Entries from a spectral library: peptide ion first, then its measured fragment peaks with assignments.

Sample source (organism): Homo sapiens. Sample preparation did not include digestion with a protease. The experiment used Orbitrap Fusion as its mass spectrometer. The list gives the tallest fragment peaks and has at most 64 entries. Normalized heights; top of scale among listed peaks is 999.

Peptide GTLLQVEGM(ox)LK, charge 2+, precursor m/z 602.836
101.07 | 60 imm(Q)
120.08 | 49
129.10 | 412 y1-H2O
134.06 | 35
134.07 | 44
136.08 | 52
146.06 | 50
147.11 | 41 y1
159.08 | 100 b2
159.09 | 35
159.11 | 73
173.44 | 316
178.26 | 44
180.87 | 39
185.17 | 57
192.07 | 67
196.46 | 46
197.13 | 52
199.18 | 92 int LL-CO
205.10 | 70
213.16 | 73
226.16 | 91
226.29 | 44
227.18 | 111 int LL
242.15 | 91 int LQ
254.15 | 999 b3-H2O
260.20 | 96 y2
262.66 | 43
272.16 | 285 b3
315.20 | 92
315.22 | 53
315.31 | 62
315.46 | 48
385.25 | 71 b4
400.26 | 86 y4-CH4SO
401.71 | 105 y7-H2O²⁺
419.63 | 89
419.66 | 64
419.80 | 101
464.26 | 372 y4
529.30 | 325 y5-CH4SO
544.21 | 94
575.29 | 68 y5-H2O
590.38 | 65
593.30 | 416 y5
628.37 | 511 y6-CH4SO
636.23 | 97
674.57 | 67
688.34 | 168
692.37 | 896 y6
738.42 | 206
739.40 | 675
756.43 | 541 y7-CH4SO
771.94 | 74
802.42 | 106 y7-H2O
803.40 | 483 y7-NH3
820.43 | 588 y7
824.75 | 75
869.51 | 509 y8-CH4SO
875.57 | 114
875.66 | 82
898.48 | 94
933.51 | 527 y8
1105.44 | 81
Posterior probability: 0.99

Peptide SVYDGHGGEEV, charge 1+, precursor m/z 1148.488
140.89 | 65
145.18 | 93
148.56 | 70
153.34 | 80
159.81 | 76
173.44 | 411
173.45 | 999
195.09 | 194
249.42 | 115
278.94 | 103
282.12 | 109
317.21 | 153
317.24 | 207
317.26 | 226
317.28 | 131
362.17 | 109
559.19 | 133
574.16 | 139
583.27 | 151
613.27 | 189
627.27 | 432 y6
631.28 | 884 a6
641.27 | 259 b6-H2O
659.28 | 193 b6
684.29 | 203 y7
716.30 | 247 b7
773.33 | 190 b8
798.72 | 190
799.32 | 306 y8
881.06 | 218
902.36 | 261 b9
926.51 | 212
1031.41 | 350 b10
1130.48 | 231 precursor-H2O
Posterior probability: 0.99

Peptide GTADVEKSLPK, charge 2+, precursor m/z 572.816
113.07 | 176
129.10 | 346 y1-H2O
141.07 | 246 b2-H2O
145.10 | 62
147.11 | 178 y1
159.08 | 372 b2
167.08 | 114
173.44 | 187
180.11 | 41
187.07 | 61 int AD
187.11 | 71
212.10 | 262 b3-H2O
226.16 | 225 y2-H2O
240.13 | 187 int EK-H2O
244.17 | 999 y2
258.14 | 96 int EK
261.16 | 317
286.14 | 42 int ADV
288.12 | 59 int TAD
317.38 | 57
317.43 | 56
327.13 | 76 b4-H2O
345.14 | 224 b4
400.75 | 119 y7²⁺
415.18 | 57 int ADVE
422.57 | 58
422.62 | 60
422.65 | 43
426.27 | 46 y4-H2O
444.21 | 54 b5
444.28 | 253 y4
458.26 | 244 y8²⁺
473.29 | 63
493.78 | 382 y9²⁺
541.26 | 87
543.28 | 51
544.29 | 206
555.24 | 48 b6-H2O
557.33 | 62
560.23 | 56
563.81 | 44 precursor-H2O²⁺
612.30 | 53
630.31 | 100
630.68 | 41
644.36 | 43
654.35 | 189
672.35 | 83
683.41 | 65 y6-H2O
701.42 | 791 y6
725.38 | 190
743.39 | 236
752.36 | 60
770.37 | 92 b8-H2O
788.38 | 214 b8
793.21 | 51
800.49 | 568 y7
865.44 | 49
873.46 | 67 a9
881.66 | 98
881.78 | 64
883.45 | 275 b9-H2O
901.46 | 162 b9
915.52 | 647 y8
986.55 | 584 y9
Posterior probability: 0.99

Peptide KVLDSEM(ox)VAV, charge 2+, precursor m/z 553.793
118.09 | 172 y1
129.10 | 192
143.12 | 86
171.11 | 43 y2-H2O
173.44 | 48
173.45 | 73
175.09 | 41
182.08 | 18
183.15 | 18
189.12 | 230 y2
197.16 | 53
203.08 | 20
219.12 | 19 int M(ox)V-CO
221.09 | 28
228.17 | 20 b2
239.10 | 22
247.11 | 18 int M(ox)V
277.09 | 86 int EM(ox)
317.83 | 42
317.86 | 35
323.24 | 28 b3-H2O
341.25 | 83 b3
346.11 | 40 int SEM(ox)-H2O
355.20 | 18
364.12 | 86 int SEM(ox)
378.20 | 75
392.19 | 26
401.19 | 168 b7-H2O²⁺
410.20 | 96 b7²⁺
413.74 | 81
423.15 | 30
423.19 | 24
424.76 | 77
456.28 | 141 b4
461.13 | 71
472.27 | 106
479.14 | 205 int DSEM(ox)
528.23 | 23
543.31 | 51 b5
574.22 | 34
578.21 | 37
592.23 | 119
627.30 | 25
644.36 | 24 a6
654.35 | 53 b6-H2O
672.36 | 532 b6
673.29 | 18
691.30 | 80
727.40 | 73
755.39 | 242 b7-CH4SO
791.40 | 58 a7
801.39 | 126 b7-H2O
819.39 | 999 b7
826.46 | 42
831.48 | 22
854.46 | 175 b8-CH4SO
882.84 | 27
882.95 | 30
890.47 | 219 a8
900.45 | 30 b8-H2O
918.46 | 408 b8
925.50 | 31 b9-CH4SO
961.51 | 23 a9
989.50 | 43 b9
Posterior probability: 0.99

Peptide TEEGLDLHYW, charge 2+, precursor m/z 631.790
102.05 | 99 imm(E)
110.07 | 275 imm(H)
129.10 | 208
136.08 | 129 imm(Y)
140.07 | 175
159.11 | 97
167.08 | 51
168.07 | 80
173.13 | 68
173.44 | 696
185.09 | 191
187.11 | 51
188.07 | 60
195.08 | 49
203.10 | 999 a2
205.10 | 51 y1
213.09 | 51 b2-H2O
231.10 | 458 b2
235.51 | 49
240.13 | 300
244.13 | 61
244.17 | 86
251.15 | 74
258.14 | 175
261.16 | 332
273.14 | 48
301.13 | 182
316.47 | 59
343.23 | 50
366.18 | 86 int DLH
368.16 | 111 y2
371.23 | 85
374.24 | 128
397.17 | 49
414.22 | 50 int LHY
421.36 | 63
421.40 | 83
421.44 | 63
445.28 | 59
505.22 | 371 y3
508.29 | 72
532.31 | 71
536.29 | 218
552.25 | 50
588.56 | 57
588.61 | 52
618.30 | 92 y4
619.32 | 74
637.33 | 178
647.32 | 77
665.33 | 272
699.35 | 201
715.31 | 63
722.36 | 56
800.40 | 56
810.38 | 77
828.39 | 236
879.15 | 141
879.26 | 70
879.34 | 55
903.44 | 114 y7
953.84 | 60
1032.48 | 181 y8
1062.56 | 71
Posterior probability: 0.99